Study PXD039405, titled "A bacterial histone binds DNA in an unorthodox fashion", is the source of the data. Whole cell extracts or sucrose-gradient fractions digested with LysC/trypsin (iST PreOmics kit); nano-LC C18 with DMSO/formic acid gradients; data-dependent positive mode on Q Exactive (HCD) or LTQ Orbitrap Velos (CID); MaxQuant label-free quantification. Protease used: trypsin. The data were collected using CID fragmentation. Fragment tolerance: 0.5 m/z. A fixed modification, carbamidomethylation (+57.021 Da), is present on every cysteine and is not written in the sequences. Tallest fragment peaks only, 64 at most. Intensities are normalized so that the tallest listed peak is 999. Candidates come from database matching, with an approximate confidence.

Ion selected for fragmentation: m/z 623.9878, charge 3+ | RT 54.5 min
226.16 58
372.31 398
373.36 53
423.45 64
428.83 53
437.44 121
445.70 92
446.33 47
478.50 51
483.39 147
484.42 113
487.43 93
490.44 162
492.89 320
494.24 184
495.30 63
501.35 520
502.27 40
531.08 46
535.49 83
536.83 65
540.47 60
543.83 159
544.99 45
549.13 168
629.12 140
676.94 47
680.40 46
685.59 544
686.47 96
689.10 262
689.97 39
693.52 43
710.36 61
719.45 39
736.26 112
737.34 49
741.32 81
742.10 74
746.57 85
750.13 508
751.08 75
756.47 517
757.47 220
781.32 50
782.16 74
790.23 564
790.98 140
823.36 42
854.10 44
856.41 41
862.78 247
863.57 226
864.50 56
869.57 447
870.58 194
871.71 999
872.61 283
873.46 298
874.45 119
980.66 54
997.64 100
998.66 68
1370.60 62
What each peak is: 372.31 -> y3; 501.35 -> y4; 756.47 -> y7; 869.57 -> y8; 997.64 -> y9; 689.10 -> y12 2+; 746.57 -> y13 2+; 790.23 -> y14 2+; 871.71 -> y15 2+; 494.24 -> b4; 736.26 -> b6; 873.46 -> b7; 437.44 -> b7 2+; 629.12 -> b11 2+; 750.13 -> b13 2+; 483.39 -> y4-H2O; 980.66 -> y9-NH3; 490.44 -> y9-H2O 2+; 719.45 -> b6-NH3; 856.41 -> b7-NH3; 685.59 -> b12 2+ or y6; 862.78 -> b15 2+ or y15-H2O 2+; 373.36 -> y3 isotope; 495.30 -> b4 isotope; 502.27 -> y4 isotope; 737.34 -> b6 isotope; 757.47 -> y7 isotope; 870.58 -> y8 isotope; 874.45 -> b7 isotope; 998.66 -> y9 isotope
Proposed peptide: KYSDNQHQLAALEPQK [confident, 99%]
Modified residues: none; Molecular formula: C81H128N24O27; Theoretical neutral mass: 1868.9381 Da; Matched intensity: 70%; Bond coverage: 11 of 15; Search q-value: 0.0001; Measured neutral mass: 1868.942 Da